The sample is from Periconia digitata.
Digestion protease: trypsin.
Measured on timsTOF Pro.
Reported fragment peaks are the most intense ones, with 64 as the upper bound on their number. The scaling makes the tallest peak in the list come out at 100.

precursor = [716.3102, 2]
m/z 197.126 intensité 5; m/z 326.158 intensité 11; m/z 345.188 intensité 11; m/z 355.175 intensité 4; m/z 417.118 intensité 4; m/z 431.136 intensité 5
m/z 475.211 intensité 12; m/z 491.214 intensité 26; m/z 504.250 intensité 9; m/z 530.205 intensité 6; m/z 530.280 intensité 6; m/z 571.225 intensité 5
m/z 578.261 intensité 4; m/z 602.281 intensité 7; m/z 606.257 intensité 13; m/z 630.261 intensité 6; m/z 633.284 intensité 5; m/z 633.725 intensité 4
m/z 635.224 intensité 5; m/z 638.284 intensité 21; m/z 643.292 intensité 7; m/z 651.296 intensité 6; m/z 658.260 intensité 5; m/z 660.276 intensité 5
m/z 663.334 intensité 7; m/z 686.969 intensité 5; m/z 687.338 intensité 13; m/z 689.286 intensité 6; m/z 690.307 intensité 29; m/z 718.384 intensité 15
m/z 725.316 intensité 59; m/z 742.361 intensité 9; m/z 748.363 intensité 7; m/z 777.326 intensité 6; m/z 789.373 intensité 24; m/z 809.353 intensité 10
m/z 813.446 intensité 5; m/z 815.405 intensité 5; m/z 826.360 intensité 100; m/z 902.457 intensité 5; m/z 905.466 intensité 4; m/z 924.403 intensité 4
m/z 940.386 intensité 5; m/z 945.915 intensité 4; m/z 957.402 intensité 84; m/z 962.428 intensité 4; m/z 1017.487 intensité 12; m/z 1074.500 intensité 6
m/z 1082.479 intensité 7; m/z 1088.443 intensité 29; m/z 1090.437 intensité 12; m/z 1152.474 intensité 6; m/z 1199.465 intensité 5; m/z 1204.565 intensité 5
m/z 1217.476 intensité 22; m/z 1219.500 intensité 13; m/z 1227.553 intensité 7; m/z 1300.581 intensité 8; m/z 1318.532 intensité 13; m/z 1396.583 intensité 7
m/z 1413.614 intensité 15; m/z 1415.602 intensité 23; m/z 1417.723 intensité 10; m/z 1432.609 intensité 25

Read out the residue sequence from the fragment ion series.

Taking the precursor at m/z 716.3102 with its charge of 2+, we get a neutral mass of 1430.606 Da.

y series from the C-terminal end, starting value H2O + H+ (19.018):
y ion 491.214: +472.196 = residues not identified by this step
y ion 638.284: +147.070 = F
y ion 725.316: +87.032 = S
y ion 826.360: +101.044 = T
y ion 957.402: +131.042 = M
y ion 1088.443: +131.041 = M
y ion 1217.476: +129.033 = E
y ion 1318.532: +101.056 = T
Beyond the last y ion, up to the whole peptide (MH+): 113.08 = L/I

Partial sequence: LTEMMTSF<gap 472.196>. Read L as L or I.

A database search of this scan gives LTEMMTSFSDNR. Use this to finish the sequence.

SDNR weighs 472.203, for the gap of 472.196.
Whole peptide: calculated 1430.617 Da, measured 1430.606.

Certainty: firm, 99%
Peak annotations:
  197.126 b2-H2O
  491.214 y4
  578.261 a5
  606.257 b5
  638.284 y5
  689.286 b6-H2O
  725.316 y6
  826.360 y7
  940.386 y8-NH3
  957.402 y8
  1088.443 y9
  1199.465 y10-H2O
  1217.476 y10
  1318.532 y11
Probably co-isolated: LDEGDIVGEPMEK, charge 2, m/z 716.33; its peaks: b5 530.205, y5 633.284, b6 643.292, y6 690.307, b7 742.361, y7 789.373, y8 902.457, y9 1017.487, y10 1074.500